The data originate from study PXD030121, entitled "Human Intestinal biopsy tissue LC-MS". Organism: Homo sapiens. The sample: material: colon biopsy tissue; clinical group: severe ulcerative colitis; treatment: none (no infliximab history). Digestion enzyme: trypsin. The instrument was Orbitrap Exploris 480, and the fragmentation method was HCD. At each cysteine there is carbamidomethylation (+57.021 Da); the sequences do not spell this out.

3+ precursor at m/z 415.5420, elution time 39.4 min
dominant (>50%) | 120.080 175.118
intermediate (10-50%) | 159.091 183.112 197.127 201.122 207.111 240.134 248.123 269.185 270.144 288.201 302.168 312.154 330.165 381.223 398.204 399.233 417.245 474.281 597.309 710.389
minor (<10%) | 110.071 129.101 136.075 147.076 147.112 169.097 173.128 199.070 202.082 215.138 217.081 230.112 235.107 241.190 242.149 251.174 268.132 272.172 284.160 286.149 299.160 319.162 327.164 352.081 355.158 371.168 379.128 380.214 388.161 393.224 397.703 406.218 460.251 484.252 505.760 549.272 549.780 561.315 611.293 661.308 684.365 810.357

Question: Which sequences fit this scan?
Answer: FSNWLHGDLR
Assignment confidence: 99%

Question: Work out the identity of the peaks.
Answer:
- 120.080: immonium F
- 175.118: y1
- 288.201: y2
- 597.309: y5
- 159.091: immonium W
- 710.389: y6
- 207.111: a2
- 549.272: y9(2+)
- 235.107: b2
- 388.161: internal SNW
- 460.251: y4
- 505.760: y8(2+)
- 110.071: immonium H
- 299.160: y5(2+)

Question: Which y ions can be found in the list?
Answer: y1, y2, y4, y5, y6, y8 and y9.

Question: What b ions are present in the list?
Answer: b2.